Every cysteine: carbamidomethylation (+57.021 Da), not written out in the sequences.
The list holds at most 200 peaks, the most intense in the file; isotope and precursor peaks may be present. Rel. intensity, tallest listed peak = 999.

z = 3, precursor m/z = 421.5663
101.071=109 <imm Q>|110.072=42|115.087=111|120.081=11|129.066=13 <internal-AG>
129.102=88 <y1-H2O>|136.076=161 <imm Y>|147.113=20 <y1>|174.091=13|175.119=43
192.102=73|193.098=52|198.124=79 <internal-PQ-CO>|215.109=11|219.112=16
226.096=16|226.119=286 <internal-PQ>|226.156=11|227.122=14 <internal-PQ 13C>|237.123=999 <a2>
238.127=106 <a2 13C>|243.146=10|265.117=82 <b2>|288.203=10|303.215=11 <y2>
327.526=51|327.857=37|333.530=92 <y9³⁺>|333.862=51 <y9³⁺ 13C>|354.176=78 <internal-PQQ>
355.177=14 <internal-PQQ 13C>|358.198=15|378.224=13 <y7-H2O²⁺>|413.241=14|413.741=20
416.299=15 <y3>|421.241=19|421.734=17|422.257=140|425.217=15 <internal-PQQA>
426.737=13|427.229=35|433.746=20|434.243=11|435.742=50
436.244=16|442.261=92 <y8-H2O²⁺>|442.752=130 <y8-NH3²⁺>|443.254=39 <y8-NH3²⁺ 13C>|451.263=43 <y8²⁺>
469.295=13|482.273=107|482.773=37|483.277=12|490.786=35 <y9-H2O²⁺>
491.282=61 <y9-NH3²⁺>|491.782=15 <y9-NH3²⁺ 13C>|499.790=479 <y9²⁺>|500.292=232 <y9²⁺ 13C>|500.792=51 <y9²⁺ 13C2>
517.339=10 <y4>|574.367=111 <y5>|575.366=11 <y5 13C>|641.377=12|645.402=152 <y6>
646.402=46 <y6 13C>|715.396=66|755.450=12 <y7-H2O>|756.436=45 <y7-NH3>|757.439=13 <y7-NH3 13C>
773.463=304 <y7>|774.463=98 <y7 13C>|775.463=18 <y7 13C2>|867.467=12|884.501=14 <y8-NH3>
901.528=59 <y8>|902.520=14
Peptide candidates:
  TYPQQAGTIRK, high
Mods: none | Chemical formula: C55H91N17O17 | Precursor mass error: -0.6 ppm | Explained intensity: 79% | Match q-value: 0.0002 | Observed mass: 1261.677 Da | Residues whose order the peaks leave open: T1-Y2

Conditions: Digestion: trypsin. Tandem mass spectra were obtained on Q Exactive HF.